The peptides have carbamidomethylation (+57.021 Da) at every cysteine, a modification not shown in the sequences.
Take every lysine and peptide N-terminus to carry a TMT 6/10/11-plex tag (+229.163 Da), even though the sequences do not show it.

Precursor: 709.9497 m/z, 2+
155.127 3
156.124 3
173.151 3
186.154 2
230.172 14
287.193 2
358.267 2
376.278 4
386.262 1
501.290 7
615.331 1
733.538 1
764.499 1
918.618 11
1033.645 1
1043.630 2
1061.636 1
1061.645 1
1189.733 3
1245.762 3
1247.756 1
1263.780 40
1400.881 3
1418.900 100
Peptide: GVDNAKK
Reliability: 90%
Calculated mass: 1417.8861 Da | Cleavages seen: 6 of 6 | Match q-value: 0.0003 | Observed mass: 1417.885 Da | Specificity: one end was not made by the enzyme | Order not shown by the fragments: none
Peaks accounted for: 376.278 is y1; 733.538 is y2; 918.618 is y4; 1033.645 is y5; 287.193 is b1; 386.262 is b2; 501.290 is b3; 615.331 is b4; 1043.630 is b6; 358.267 is a2; 1418.900 is p; 230.172 is intact tag

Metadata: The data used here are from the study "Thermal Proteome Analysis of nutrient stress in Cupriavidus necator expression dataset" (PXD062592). The sample was prepared from Cupriavidus necator H16. Sample conditions: strain: H16; material: cells. Digestion: trypsin. Spectra from Q Exactive. Note that fragments of known charge are reported as if singly charged.